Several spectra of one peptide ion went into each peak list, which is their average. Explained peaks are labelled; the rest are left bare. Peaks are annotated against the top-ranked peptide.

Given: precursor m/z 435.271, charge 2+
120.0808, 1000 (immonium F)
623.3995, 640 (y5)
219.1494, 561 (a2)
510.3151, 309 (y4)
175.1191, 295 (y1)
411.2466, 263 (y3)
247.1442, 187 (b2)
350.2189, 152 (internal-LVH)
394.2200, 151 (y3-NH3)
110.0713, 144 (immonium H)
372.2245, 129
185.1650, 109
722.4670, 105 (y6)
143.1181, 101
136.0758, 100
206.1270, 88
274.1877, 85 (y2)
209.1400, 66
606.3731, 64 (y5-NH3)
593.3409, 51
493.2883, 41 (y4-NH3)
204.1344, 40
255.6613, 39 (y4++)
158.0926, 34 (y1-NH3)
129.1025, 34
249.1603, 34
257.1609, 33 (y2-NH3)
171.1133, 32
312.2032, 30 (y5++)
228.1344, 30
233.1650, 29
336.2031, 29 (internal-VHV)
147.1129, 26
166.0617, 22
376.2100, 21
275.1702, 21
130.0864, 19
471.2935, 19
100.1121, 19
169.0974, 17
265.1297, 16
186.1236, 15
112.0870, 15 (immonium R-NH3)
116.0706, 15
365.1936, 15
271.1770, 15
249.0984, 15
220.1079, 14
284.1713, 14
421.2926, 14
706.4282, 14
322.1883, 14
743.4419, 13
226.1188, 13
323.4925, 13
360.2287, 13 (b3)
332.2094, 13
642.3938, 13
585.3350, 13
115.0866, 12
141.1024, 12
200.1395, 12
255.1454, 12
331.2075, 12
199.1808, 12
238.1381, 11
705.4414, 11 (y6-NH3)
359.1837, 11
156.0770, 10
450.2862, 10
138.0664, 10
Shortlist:
1) FVLVHVR (0.99)
Mods: none
Explained intensity: 75%
Bonds covered: 6 of 6
Source protein: Transcriptional repressor PifC (pifC, P10030)
Position in protein: 85-91

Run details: Sample origin: Escherichia coli. The fragments were produced by HCD.